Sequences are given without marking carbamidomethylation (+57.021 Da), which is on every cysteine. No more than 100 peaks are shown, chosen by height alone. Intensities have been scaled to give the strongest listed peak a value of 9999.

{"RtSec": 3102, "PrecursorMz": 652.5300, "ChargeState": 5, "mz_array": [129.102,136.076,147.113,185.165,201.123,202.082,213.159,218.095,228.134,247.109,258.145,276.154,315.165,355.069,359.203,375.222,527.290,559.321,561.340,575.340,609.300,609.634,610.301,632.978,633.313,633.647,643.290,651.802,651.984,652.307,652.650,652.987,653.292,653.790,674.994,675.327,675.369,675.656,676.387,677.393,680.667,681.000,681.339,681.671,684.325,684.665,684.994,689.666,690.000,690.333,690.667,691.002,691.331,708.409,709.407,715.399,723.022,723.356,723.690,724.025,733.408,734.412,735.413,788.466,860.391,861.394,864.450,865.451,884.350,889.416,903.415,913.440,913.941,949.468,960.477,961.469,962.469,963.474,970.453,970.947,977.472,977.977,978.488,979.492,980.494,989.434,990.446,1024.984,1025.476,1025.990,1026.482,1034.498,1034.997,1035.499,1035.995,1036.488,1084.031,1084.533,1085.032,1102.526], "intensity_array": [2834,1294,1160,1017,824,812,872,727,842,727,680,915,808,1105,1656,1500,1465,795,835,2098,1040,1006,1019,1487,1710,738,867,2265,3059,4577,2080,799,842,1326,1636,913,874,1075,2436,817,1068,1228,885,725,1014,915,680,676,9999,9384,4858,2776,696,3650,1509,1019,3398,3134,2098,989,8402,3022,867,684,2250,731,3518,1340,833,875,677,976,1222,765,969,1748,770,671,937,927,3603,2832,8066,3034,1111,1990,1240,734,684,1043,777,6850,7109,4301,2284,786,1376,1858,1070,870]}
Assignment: KYVAVNLATSHPHYDEAGNVLNMGTSIVEK as its M+1 isotope
Est. probability: 0.90
Elemental formula: C143H225N39O46S
Calculated mass: 3256.6187 Da
Matched intensity: 69%
Bond coverage: 15 of 29
Marked peaks: 129.10 (y1-18) | 136.08 (Y immonium) | 147.11 (y1) | 185.17 (VL-28 internal) | 201.12 (SI internal) | 213.16 (VL internal) | 228.13 (NL internal) | 258.15 (y2-18) | 276.15 (y2) | 375.22 (y3) | 561.34 (b5) | 575.34 (y5) | 609.30 (b16^3) | 609.63 (b16^3 M+1) | 632.98 (b17^3) | 633.31 (b17^3 M+1) | 633.65 (b17^3 M+2) | 676.39 (y6) | 677.39 (y6 M+1) | 690.00 (b19^3) | 690.33 (b19^3 M+1) | 690.67 (b19^3 M+2) | 691.00 (b19^3 M+3) | 715.40 (y7-18) | 723.02 (b20^3) | 723.36 (b20^3 M+1) | 723.69 (b20^3 M+2) | 724.03 (b20^3 M+3) | 733.41 (y7) | 734.41 (y7 M+1) | 735.41 (y7 M+2) | 788.47 (b7) | 864.45 (y8) | 865.45 (y8 M+1) | 913.44 (b16^2) | 913.94 (b16^2 M+1) | 960.48 (y9-18) | 961.47 (y9-17) | 962.47 (y9-17 M+1) | 963.47 (y9-17 M+2) | 977.47 (b18^2) | 977.98 (b18^2 M+1) | 978.49 (y9) | 979.49 (y9 M+1) | 980.49 (y9 M+2) | 1025.99 (b19-17^2) | 1034.50 (b19^2) | 1035.00 (b19^2 M+1) | 1035.50 (b19^2 M+2) | 1036.00 (b19^2 M+3) | 1084.03 (b20^2) | 1084.53 (b20^2 M+1) | 1085.03 (b20^2 M+2)

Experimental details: Sample source (organism): Homo sapiens. Protease for the digest: trypsin. How were the ions fragmented? By HCD.